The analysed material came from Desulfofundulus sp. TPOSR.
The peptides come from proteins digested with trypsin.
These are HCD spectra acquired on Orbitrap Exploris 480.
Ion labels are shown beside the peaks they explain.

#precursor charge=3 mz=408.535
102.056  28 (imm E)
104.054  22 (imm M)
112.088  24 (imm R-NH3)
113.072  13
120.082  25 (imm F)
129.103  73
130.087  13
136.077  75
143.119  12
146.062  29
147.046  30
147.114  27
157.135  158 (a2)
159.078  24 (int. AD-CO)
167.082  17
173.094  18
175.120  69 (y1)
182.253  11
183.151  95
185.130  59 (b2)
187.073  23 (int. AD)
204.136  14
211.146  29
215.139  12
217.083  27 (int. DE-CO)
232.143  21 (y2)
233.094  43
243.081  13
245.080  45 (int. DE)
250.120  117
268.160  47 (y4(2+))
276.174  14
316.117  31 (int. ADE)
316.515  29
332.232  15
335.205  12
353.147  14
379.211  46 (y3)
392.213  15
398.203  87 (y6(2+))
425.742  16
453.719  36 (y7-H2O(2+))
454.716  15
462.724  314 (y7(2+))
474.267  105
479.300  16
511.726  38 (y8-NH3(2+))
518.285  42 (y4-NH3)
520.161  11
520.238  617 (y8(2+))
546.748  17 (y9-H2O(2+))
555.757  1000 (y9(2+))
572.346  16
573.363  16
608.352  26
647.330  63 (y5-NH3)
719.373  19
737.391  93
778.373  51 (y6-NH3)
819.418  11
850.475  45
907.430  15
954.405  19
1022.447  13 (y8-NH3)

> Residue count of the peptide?
Length: 10 residues.

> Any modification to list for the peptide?
Nope.

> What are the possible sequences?
LADEMERFGR
Certainty: confident

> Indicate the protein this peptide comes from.
DUF2148 domain-containing protein (GFC01_03005, A0A6N7IMN8, Desulfofundulus thermobenzoicus), residues 43 to 52.

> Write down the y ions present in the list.
y1, y2, y3, y4, y6, y7, y8 and y9.

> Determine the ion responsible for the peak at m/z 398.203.
The signal at m/z 398.203 corresponds to y6(2+), namely the last 6 residues (MERFGR), charge 2+.